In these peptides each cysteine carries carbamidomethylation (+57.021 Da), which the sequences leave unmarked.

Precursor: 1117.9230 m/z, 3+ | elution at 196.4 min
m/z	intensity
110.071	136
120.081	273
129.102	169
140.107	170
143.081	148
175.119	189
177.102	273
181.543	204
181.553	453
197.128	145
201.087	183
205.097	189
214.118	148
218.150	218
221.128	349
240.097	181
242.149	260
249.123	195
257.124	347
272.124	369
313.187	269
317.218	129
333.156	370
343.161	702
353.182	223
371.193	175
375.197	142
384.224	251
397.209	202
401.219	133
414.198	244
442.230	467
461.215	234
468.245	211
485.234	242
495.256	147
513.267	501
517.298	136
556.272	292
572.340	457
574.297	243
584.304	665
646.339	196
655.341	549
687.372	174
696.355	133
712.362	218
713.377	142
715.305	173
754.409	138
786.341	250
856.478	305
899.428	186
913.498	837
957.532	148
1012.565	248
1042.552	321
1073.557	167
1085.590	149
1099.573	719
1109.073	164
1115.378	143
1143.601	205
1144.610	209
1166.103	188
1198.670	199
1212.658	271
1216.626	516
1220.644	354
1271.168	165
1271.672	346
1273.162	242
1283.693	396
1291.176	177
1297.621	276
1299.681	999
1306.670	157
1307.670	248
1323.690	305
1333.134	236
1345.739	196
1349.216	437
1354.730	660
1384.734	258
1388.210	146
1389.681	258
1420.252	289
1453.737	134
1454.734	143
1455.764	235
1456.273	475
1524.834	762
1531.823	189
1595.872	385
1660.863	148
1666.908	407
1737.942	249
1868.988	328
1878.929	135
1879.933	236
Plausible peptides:
* AAEAVAAAVGTGATTAAVMAAAGIAAIGPAKELEAER, probability 99%
Precursor mass error: -1.0 ppm | Explained intensity: 47% | Backbone bonds with an ion: 22 of 36 | From protein: Microtubule-associated protein 1B (MAP1B, P46821) | Location: 791-827 | Species: Homo sapiens
Annotated peaks:
* 143.081 = b2
* 175.119 = y1
* 201.087 = int(AE)
* 214.118 = int(AAA)
* 242.149 = int(AVA)
* 272.124 = b3
* 313.187 = int(AVAA)
* 343.161 = b4
* 371.193 = int(AEAV)
* 375.197 = y3
* 442.230 = b5
* 495.256 = b6-18
* 513.267 = b6
* 584.304 = b7
* 655.341 = b8
* 754.409 = b9
* 1042.552 = y9
* 1099.573 = y10
* 1212.658 = y11
* 1220.644 = y26^2
* 1271.168 = y27^2
* 1271.672 = y27^2 isotope
* 1283.693 = y12
* 1291.176 = y28-17^2
* 1299.681 = y28^2
* 1349.216 = y29^2
* 1354.730 = y13
* 1420.252 = y31^2
* 1455.764 = y32^2
* 1456.273 = y32^2 isotope
* 1524.834 = y15
* 1531.823 = y34-18^2
* 1595.872 = y16
* 1666.908 = y17
* 1737.942 = y18
* 1868.988 = y19

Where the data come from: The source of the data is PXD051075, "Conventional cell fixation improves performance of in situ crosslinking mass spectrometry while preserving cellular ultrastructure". The study covers Escherichia coli and Homo sapiens. Experimental condition: strain: A549; material: cells; treatment: no fixation; dose: 1 mM labeling reagent; time: 30 min labeling; medium: Ham's F-12K with 10% FBS. The digestion used trypsin. Fragmentation was carried out by HCD, with Orbitrap Eclipse as the instrument.